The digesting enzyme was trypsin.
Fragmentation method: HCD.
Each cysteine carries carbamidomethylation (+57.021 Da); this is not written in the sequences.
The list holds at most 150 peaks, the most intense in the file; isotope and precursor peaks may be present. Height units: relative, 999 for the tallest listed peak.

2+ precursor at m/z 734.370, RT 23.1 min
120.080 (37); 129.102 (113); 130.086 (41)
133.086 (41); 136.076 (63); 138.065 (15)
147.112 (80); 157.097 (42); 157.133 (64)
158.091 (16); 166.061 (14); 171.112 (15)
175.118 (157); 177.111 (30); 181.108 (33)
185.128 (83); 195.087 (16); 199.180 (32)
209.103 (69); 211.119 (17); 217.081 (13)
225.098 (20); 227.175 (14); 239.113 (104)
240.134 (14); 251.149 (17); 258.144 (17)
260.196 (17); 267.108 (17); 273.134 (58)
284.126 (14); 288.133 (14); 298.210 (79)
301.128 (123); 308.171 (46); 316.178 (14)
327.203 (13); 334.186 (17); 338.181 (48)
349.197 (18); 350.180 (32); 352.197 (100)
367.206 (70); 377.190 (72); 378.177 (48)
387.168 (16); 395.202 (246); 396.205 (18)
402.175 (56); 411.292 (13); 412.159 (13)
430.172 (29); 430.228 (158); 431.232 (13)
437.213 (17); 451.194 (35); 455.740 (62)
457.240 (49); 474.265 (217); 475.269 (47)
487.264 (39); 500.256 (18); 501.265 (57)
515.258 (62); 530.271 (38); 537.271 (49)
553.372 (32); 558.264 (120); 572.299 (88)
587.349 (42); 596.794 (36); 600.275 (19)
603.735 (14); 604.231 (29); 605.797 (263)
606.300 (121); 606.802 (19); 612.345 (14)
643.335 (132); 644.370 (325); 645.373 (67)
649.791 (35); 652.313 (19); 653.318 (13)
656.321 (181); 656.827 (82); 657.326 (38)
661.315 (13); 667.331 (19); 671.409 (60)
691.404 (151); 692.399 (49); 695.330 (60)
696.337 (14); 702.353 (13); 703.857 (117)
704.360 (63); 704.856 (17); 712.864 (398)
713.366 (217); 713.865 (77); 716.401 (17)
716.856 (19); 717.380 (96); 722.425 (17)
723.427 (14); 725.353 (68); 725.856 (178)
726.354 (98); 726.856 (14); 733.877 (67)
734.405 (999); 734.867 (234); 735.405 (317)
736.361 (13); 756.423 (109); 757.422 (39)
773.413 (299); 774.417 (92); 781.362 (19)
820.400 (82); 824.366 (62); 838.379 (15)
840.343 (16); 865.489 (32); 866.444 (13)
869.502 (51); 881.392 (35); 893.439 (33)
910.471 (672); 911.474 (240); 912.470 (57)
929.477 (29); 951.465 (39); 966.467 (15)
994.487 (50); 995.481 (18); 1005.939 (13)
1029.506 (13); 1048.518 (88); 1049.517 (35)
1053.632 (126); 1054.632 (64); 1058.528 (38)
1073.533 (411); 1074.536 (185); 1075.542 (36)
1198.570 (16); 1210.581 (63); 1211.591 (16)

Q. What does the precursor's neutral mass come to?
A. The neutral mass is 1466.725 Da, from (m/z − 1.00728) × 2.

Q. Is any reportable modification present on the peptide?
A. Yes. On the peptide: carbamylation on the N-terminus.

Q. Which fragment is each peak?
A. {"910.471": "y8", "1073.533": "y9", "644.370": "y6", "773.413": "y7", "605.797": "y10(2+)", "395.202": "b3", "911.474": "y8 M+1", "474.265": "y4", "1074.536": "y9 M+1", "656.321": "y11(2+)", "725.856": "precursor-NH3(2+)", "175.118": "y1", "301.128": "internal-HY", "606.300": "y10(2+) M+1", "558.264": "b4", "129.102": "a1", "239.113": "internal-TH", "726.354": "precursor-NH3(2+) M+1", "774.417": "y7 M+1", "656.827": "y11(2+) M+1", "377.190": "b3-H2O", "367.206": "a3", "645.373": "y6 M+1", "136.076": "Imm-Y", "455.740": "y8(2+)", "824.366": "b6", "695.330": "b5", "273.134": "internal-HY-CO", "912.470": "y8 M+2", "402.175": "internal-THY", "537.271": "y9(2+)", "457.240": "y4-NH3", "475.269": "y4 M+1", "587.349": "y5", "157.097": "b1", "530.271": "a4", "657.326": "y11(2+) M+2", "1075.542": "y9 M+2", "596.794": "b10(2+)", "881.392": "b7", "893.439": "y8-NH3", "430.172": "internal-YHE", "606.802": "y10(2+) M+2", "667.331": "a5", "396.205": "b3 M+1", "258.144": "b2", "211.119": "internal-TH-CO", "267.108": "internal-HE", "437.213": "internal-HEGL", "158.091": "y1-NH3", "171.112": "internal-GL", "240.134": "b2-H2O", "726.856": "precursor-NH3(2+) M+2", "696.337": "b5 M+1", "412.159": "internal-YHE-H2O"}

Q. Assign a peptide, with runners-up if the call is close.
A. [Carbamyl]-LTHYHEGLPTTR
Certainty: 99%

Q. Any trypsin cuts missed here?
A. The peptide contains none.